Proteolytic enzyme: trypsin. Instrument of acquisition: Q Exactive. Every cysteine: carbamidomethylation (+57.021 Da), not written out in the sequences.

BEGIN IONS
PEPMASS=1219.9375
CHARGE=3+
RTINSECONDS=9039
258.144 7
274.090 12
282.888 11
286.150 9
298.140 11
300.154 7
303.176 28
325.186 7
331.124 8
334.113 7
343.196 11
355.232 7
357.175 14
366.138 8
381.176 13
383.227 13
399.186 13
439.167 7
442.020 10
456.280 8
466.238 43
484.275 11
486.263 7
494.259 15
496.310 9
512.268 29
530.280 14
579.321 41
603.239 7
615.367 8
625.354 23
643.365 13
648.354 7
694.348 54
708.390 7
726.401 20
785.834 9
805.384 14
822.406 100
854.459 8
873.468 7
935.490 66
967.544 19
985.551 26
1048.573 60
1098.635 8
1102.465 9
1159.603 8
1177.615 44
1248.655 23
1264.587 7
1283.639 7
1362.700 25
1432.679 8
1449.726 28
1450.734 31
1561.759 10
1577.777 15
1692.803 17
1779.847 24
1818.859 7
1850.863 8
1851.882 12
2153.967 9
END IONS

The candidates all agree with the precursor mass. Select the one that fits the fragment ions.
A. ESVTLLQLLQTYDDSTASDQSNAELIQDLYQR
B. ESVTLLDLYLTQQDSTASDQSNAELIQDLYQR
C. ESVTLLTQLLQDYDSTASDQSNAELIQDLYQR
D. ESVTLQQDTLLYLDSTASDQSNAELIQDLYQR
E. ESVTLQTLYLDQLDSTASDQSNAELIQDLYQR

C, namely ESVTLLTQLLQDYDSTASDQSNAELIQDLYQR. Match counts for b and y ions: 18 for A, 18 for B, 20 for C, 17 for D and 17 for E.

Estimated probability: 0.90
Interpreted peaks: y2-NH3 at 286.150 | b3-H2O at 298.140 | y2 at 303.176 | internal LTQ-H2O at 325.186 | internal SDQ at 331.124 | internal LTQ at 343.196 | internal QLL at 355.232 | internal LQD at 357.175 | b4-H2O at 399.186 | internal LLTQ at 456.280 | y3 at 466.238 | internal ELIQ at 484.275 | b5-H2O at 512.268 | b5 at 530.280 | y4 at 579.321 | a6 at 615.367 | b6-H2O at 625.354 | b6 at 643.365 | y5 at 694.348 | b7-H2O at 726.401 | y6-NH3 at 805.384 | y6 at 822.406 | b8-H2O at 854.459 | y7 at 935.490 | b9-H2O at 967.544 | b9 at 985.551 | y8 at 1048.573 | b10 at 1098.635 | y9-H2O at 1159.603 | y9 at 1177.615 | y10 at 1248.655 | y11 at 1362.700 | y12 at 1449.726 | y12 isotope at 1450.734 | y13 at 1577.777 | y14 at 1692.803 | y15 at 1779.847 | y16 at 1850.863 | y19 at 2153.967